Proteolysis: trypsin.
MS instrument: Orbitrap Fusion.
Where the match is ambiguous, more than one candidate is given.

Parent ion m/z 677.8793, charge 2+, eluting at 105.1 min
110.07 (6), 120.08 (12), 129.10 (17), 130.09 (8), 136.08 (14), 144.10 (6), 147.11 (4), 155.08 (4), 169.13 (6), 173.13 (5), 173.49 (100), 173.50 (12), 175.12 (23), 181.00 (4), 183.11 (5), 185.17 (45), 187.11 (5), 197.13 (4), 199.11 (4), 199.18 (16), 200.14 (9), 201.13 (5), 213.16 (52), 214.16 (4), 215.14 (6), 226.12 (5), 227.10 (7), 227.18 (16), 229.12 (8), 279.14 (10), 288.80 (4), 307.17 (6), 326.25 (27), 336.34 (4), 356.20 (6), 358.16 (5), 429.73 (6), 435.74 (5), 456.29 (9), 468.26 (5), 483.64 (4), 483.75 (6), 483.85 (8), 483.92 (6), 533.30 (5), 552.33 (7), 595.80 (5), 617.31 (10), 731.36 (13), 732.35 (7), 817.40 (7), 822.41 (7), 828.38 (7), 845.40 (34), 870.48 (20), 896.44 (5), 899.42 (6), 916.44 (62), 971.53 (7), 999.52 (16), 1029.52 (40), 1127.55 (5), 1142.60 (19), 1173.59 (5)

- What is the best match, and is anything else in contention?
  LVILANNC(+58.01)PALR
Reliability: high

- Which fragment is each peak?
  175.12 -> y1, 185.17 -> a2, 199.18 -> IL-CO internal, 213.16 -> b2, 227.18 -> IL internal, 326.25 -> b3, 456.29 -> y4, 617.31 -> y5, 731.36 -> y6, 828.38 -> y7-NH3, 845.40 -> y7, 899.42 -> y8-NH3, 916.44 -> y8, 1029.52 -> y9, 1142.60 -> y10

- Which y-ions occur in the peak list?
  y1, y4, y5, y6, y7, y8, y9 and y10.